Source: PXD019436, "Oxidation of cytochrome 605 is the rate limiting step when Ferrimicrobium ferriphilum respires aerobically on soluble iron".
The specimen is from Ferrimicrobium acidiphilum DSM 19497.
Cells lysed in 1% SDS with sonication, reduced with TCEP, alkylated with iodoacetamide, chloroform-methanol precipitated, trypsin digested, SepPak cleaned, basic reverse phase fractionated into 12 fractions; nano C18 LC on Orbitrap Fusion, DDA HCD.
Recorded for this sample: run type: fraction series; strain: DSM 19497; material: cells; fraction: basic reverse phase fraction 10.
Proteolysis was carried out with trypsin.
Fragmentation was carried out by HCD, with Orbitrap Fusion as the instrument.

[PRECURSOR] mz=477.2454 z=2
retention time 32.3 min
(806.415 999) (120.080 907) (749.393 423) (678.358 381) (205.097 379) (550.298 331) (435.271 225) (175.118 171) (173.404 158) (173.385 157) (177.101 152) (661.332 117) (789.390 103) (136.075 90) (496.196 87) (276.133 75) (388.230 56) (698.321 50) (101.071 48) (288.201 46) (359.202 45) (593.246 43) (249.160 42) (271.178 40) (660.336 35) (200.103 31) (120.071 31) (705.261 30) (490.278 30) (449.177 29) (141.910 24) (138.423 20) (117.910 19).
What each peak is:
101.071	Imm-Q
120.080	Imm-F
175.118	y1
177.101	a2
200.103	int AQ
205.097	b2
271.178	y2-NH3
276.133	b3
288.201	y2
435.271	y3
550.298	y4
661.332	y5-NH3
678.358	y5
749.393	y6
789.390	y7-NH3
806.415	y7
Suggested sequence: FGAQDFLR
Conf.: 99%
Modifications: none
Chemical formula: C44H64N12O12
Mass error: -0.4 ppm
Bonds covered: 7 of 7
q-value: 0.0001
From protein: AFG1-like ATPase (FEAC_00760, A0A0D8FYH3)
Species: Ferrimicrobium acidiphilum
Neutral mass: 952.476 Da
Residues the ladder does not order: none